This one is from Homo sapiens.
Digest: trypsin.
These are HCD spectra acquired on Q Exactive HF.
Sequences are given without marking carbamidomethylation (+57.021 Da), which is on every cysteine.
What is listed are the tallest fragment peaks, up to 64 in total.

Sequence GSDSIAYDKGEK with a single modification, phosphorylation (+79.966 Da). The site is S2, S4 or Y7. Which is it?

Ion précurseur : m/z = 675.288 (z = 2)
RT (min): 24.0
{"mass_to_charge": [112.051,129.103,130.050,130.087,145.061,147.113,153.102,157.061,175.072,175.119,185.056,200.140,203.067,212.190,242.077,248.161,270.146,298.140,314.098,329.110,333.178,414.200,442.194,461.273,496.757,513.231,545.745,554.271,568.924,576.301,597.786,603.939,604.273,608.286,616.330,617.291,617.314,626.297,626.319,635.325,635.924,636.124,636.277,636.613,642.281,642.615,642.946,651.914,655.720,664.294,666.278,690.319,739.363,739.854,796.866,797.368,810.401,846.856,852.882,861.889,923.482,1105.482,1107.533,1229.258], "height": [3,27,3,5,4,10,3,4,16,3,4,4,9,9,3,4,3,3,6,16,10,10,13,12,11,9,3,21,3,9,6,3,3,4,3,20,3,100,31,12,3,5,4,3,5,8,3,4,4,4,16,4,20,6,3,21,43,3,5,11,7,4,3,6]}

The evidence from b2 at 145.061 and y9²⁺ at 545.745 fits S4 and not S2. Localization to S4 is in line with y6 at 739.363, y7 at 810.401 and y8 at 923.482; localization to Y7 is not. The modified residue is S4: GSDS[Phospho]IAYDKGEK.

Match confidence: 0.99
Assigned peaks:
y1: 147.113
y3: 333.178
y4: 461.273
y5: 576.301
y6: 739.363
y7: 810.401
y8: 923.482
y9²⁺: 545.745
b2: 145.061
y1-H2O: 129.103
y1-NH3: 130.087
y9-H3PO4²⁺: 496.757
y10-H3PO4: 1107.533
y10-H3PO4²⁺: 554.271
y11-H3PO4²⁺: 597.786
b3-H2O: 242.077
b4-H3PO4: 329.110
b5-H3PO4: 442.194
b6-H3PO4: 513.231
b11-H3PO4: 1105.482
p-H3PO4²⁺: 626.297
p-H2O²⁺: 666.278
int(SD-CO): 175.072
int(SD-H2O): 185.056
int(SD): 203.067